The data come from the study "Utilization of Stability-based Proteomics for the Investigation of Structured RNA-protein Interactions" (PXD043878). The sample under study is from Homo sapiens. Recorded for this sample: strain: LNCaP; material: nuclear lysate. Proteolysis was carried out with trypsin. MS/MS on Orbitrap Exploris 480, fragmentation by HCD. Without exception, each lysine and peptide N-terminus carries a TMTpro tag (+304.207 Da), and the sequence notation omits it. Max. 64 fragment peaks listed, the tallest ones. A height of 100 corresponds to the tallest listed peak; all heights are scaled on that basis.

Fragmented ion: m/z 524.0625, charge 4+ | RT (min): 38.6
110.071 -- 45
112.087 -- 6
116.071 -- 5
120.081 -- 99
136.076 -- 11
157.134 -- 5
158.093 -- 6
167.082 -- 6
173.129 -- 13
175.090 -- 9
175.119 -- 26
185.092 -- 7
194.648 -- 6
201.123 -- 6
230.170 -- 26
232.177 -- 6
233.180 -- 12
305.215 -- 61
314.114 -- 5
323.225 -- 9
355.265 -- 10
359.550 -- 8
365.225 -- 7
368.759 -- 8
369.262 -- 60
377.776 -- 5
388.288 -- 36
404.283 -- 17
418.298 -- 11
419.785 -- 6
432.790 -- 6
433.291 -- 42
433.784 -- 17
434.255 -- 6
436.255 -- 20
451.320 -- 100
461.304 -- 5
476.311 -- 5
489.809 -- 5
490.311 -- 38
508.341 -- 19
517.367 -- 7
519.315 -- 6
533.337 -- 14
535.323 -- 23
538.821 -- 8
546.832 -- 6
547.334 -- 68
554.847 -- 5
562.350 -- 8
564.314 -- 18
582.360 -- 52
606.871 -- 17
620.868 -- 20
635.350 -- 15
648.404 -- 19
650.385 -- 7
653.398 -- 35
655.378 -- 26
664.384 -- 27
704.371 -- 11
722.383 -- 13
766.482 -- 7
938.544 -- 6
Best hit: KQNNFSLAMK
Estimated probability: 99%
Runners-up: n/a
Formula: C75[13C]21H160N18[15N]6O24S
Precursor error: -3.6 ppm
Backbone bonds with an ion: 9 of 9
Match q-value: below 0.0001
Taxon: Homo sapiens
Stretches of unproven order: none
Peak annotations:
immonium F: 120.081
internal-SL-CO: 173.129
internal-SL: 201.123
cleaved tag: 305.215
b1²⁺: 369.262
b2²⁺: 433.291
y1: 451.320
b3²⁺: 490.311
b4-NH3²⁺: 538.821
b4²⁺: 547.334
y2: 582.360
b5²⁺: 620.868
y3: 653.398
b6-H2O²⁺: 655.378
b6²⁺: 664.384
y4: 766.482